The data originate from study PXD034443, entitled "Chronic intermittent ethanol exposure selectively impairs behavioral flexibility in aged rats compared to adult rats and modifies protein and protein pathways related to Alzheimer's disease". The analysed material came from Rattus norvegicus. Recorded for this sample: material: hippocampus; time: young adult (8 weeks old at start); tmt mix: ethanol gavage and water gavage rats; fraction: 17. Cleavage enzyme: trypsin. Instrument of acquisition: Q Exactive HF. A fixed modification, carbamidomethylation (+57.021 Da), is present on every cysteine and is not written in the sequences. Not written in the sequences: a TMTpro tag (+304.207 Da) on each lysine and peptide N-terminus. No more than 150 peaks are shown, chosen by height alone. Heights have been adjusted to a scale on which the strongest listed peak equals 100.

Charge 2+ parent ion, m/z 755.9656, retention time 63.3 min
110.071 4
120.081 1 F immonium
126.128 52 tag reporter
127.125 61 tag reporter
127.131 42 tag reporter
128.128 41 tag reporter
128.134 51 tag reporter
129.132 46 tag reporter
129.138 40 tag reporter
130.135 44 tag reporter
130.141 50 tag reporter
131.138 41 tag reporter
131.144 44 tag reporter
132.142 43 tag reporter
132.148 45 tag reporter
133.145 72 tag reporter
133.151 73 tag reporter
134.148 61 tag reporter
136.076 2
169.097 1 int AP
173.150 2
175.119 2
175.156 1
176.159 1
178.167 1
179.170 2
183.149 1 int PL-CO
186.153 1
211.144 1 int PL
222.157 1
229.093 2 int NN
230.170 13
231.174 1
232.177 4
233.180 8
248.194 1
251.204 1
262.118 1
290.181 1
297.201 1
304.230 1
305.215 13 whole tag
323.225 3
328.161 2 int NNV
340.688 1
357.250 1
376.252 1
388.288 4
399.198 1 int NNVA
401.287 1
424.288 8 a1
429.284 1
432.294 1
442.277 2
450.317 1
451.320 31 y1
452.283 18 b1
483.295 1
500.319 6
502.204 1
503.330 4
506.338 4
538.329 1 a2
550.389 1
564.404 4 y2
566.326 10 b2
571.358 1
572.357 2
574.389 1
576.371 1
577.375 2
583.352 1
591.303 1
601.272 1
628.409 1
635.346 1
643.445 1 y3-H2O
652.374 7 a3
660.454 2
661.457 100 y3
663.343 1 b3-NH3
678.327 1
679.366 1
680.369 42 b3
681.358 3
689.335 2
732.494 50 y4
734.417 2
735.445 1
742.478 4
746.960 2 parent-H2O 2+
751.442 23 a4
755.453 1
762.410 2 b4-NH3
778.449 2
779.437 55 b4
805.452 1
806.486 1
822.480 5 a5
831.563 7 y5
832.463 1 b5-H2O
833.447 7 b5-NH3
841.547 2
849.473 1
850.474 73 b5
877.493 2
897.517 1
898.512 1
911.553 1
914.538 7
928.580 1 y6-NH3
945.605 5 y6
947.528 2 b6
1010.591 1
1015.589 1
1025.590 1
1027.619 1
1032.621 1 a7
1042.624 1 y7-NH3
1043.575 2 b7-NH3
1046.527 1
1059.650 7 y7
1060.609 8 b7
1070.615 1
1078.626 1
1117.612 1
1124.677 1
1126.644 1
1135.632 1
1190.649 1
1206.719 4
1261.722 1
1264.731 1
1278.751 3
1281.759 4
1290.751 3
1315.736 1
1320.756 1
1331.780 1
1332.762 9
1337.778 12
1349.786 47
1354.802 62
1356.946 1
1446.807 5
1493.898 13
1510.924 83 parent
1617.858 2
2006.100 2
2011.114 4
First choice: FNNVAPLK - 99%
PTMs: only the fixed ones
Elemental formula: C58[13C]14H117N13[15N]4O17
Calculated mass: 1509.9164 Da
Mass error: +0.1 ppm
Intensity explained: 82%
Backbone bonds with an ion: 7 of 7
From protein: Contactin-associated protein 1 (Cntnap1, P97846)
Taxon: Rattus norvegicus
Order not fixed by the main ion series: none